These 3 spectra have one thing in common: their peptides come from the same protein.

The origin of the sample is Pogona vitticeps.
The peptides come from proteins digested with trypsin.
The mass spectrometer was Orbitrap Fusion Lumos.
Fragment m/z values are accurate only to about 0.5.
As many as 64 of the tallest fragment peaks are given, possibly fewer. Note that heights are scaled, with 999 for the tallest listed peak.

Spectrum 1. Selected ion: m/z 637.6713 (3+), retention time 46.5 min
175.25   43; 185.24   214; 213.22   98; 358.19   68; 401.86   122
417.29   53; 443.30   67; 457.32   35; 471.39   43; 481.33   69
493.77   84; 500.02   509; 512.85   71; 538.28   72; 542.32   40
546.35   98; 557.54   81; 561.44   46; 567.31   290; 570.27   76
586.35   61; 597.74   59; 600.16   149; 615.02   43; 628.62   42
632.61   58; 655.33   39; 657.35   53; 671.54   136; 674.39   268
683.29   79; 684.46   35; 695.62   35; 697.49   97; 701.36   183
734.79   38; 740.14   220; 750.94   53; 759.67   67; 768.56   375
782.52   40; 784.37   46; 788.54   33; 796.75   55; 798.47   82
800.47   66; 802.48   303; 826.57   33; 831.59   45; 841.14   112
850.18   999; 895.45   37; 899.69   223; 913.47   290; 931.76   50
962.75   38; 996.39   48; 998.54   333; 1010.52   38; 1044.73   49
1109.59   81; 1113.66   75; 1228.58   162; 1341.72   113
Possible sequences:
  IVYGHLDDPVKQEIER	confident
Fragment matches:
175.25   43 (y1); 185.24   214 (a2); 213.22   98 (b2); 358.19   68 (b3-H2O); 401.86   122 (y6++)
417.29   53 (y3); 443.30   67 (unknown); 457.32   35 (b8++); 471.39   43 (unknown); 481.33   69 (unknown)
493.77   84 (y12+++); 500.02   509 (y8++); 512.85   71 (unknown); 538.28   72 (unknown); 542.32   40 (a5)
546.35   98 (y4); 557.54   81 (y9++); 561.44   46 (unknown); 567.31   290 (y14+++); 570.27   76 (b5)
586.35   61 (unknown); 597.74   59 (unknown); 600.16   149 (y15+++); 615.02   43 (y10++); 628.62   42 (unknown)
632.61   58 (unknown); 655.33   39 (unknown); 657.35   53 (y5-NH3); 671.54   136 (y11++); 674.39   268 (y5)
683.29   79 (unknown); 684.46   35 (unknown); 695.62   35 (unknown); 697.49   97 (unknown); 701.36   183 (unknown)
734.79   38 (unknown); 740.14   220 (y12++); 750.94   53 (unknown); 759.67   67 (unknown); 768.56   375 (y13++)
782.52   40 (unknown); 784.37   46 (y6-H2O); 788.54   33 (unknown); 796.75   55 (unknown); 798.47   82 (b7)
800.47   66 (unknown); 802.48   303 (y6); 826.57   33 (unknown); 831.59   45 (unknown); 841.14   112 (y14-H2O++)
850.18   999 (y14++); 895.45   37 (b8-H2O); 899.69   223 (y15++); 913.47   290 (b8); 931.76   50 (unknown)
962.75   38 (unknown); 996.39   48 (unknown); 998.54   333 (y8); 1010.52   38 (b9); 1044.73   49 (unknown)
1109.59   81 (b10); 1113.66   75 (y9); 1228.58   162 (y10); 1341.72   113 (y11)

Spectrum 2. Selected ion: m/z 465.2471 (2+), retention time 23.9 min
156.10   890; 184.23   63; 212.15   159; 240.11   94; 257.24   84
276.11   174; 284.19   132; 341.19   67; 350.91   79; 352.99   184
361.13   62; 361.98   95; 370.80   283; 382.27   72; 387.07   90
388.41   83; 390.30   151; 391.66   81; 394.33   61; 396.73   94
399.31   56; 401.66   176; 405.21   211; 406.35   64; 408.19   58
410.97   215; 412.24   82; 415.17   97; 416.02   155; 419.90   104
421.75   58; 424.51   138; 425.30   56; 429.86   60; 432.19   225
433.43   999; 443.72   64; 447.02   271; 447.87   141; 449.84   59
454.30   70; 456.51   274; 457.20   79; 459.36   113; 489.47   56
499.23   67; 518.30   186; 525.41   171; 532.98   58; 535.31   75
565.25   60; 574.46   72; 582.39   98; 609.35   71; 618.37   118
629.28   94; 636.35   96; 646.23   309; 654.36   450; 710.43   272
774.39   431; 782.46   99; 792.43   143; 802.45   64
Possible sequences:
  M[Oxidation]KELQKH	confident
Fragment matches:
156.10   890 (y1); 184.23   63 (unknown); 212.15   159 (unknown); 240.11   94 (unknown); 257.24   84 (unknown)
276.11   174 (b2); 284.19   132 (y2); 341.19   67 (unknown); 350.91   79 (unknown); 352.99   184 (unknown)
361.13   62 (unknown); 361.98   95 (unknown); 370.80   283 (unknown); 382.27   72 (unknown); 387.07   90 (unknown)
388.41   83 (unknown); 390.30   151 (unknown); 391.66   81 (unknown); 394.33   61 (y3-H2O); 396.73   94 (unknown)
399.31   56 (unknown); 401.66   176 (unknown); 405.21   211 (b3); 406.35   64 (b3 isotope); 408.19   58 (unknown)
410.97   215 (unknown); 412.24   82 (y3); 415.17   97 (unknown); 416.02   155 (unknown); 419.90   104 (unknown)
421.75   58 (unknown); 424.51   138 (unknown); 425.30   56 (unknown); 429.86   60 (unknown); 432.19   225 (unknown)
433.43   999 (unknown); 443.72   64 (unknown); 447.02   271 (unknown); 447.87   141 (unknown); 449.84   59 (unknown)
454.30   70 (unknown); 456.51   274 (prec-H2O++); 457.20   79 (unknown); 459.36   113 (unknown); 489.47   56 (unknown)
499.23   67 (unknown); 518.30   186 (b4); 525.41   171 (y4); 532.98   58 (unknown); 535.31   75 (unknown)
565.25   60 (unknown); 574.46   72 (unknown); 582.39   98 (unknown); 609.35   71 (unknown); 618.37   118 (a5)
629.28   94 (b5-NH3); 636.35   96 (y5-H2O); 646.23   309 (b5); 654.36   450 (y5); 710.43   272 (unknown)
774.39   431 (b6); 782.46   99 (y6); 792.43   143 (unknown); 802.45   64 (unknown)

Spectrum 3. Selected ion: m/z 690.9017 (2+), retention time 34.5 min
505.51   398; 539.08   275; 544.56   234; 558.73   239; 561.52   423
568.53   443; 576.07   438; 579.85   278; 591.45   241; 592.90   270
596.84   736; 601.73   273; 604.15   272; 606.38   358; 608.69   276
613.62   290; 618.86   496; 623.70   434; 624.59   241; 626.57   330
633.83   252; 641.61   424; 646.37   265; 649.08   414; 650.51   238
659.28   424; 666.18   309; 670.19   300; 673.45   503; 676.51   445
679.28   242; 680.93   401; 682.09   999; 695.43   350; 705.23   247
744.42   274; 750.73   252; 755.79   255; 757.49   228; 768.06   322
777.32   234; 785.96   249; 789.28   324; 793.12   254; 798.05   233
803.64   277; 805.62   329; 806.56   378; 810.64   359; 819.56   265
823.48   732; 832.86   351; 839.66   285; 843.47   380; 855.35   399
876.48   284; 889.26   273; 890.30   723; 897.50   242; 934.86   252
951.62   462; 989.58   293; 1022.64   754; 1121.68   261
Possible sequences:
  STAVAKQALAHGVK	confident
Fragment matches:
505.51   398 (unknown); 539.08   275 (unknown); 544.56   234 (unknown); 558.73   239 (unknown); 561.52   423 (y11++)
568.53   443 (unknown); 576.07   438 (unknown); 579.85   278 (unknown); 591.45   241 (unknown); 592.90   270 (unknown)
596.84   736 (y12++); 601.73   273 (unknown); 604.15   272 (unknown); 606.38   358 (y6-H2O); 608.69   276 (unknown)
613.62   290 (unknown); 618.86   496 (unknown); 623.70   434 (unknown); 624.59   241 (unknown); 626.57   330 (unknown)
633.83   252 (unknown); 641.61   424 (unknown); 646.37   265 (unknown); 649.08   414 (unknown); 650.51   238 (unknown)
659.28   424 (unknown); 666.18   309 (unknown); 670.19   300 (unknown); 673.45   503 (unknown); 676.51   445 (unknown)
679.28   242 (unknown); 680.93   401 (unknown); 682.09   999 (prec-H2O++); 695.43   350 (y7); 705.23   247 (unknown)
744.42   274 (unknown); 750.73   252 (unknown); 755.79   255 (unknown); 757.49   228 (b8); 768.06   322 (unknown)
777.32   234 (unknown); 785.96   249 (unknown); 789.28   324 (unknown); 793.12   254 (unknown); 798.05   233 (unknown)
803.64   277 (unknown); 805.62   329 (unknown); 806.56   378 (unknown); 810.64   359 (unknown); 819.56   265 (unknown)
823.48   732 (y8); 832.86   351 (unknown); 839.66   285 (unknown); 843.47   380 (unknown); 855.35   399 (unknown)
876.48   284 (unknown); 889.26   273 (unknown); 890.30   723 (unknown); 897.50   242 (unknown); 934.86   252 (unknown)
951.62   462 (y9); 989.58   293 (unknown); 1022.64   754 (y10); 1121.68   261 (y11)

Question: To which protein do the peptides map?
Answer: Aconitate hydratase, mitochondrial (ACO2, A0A6J0T4R1).

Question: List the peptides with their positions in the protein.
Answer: IVYGHLDDPVKQEIER (71-86), STAVAKQALAHGVK (398-411), MKELQKH (777-783).

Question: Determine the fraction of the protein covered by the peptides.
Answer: 5%, that is 37 of 783 residues.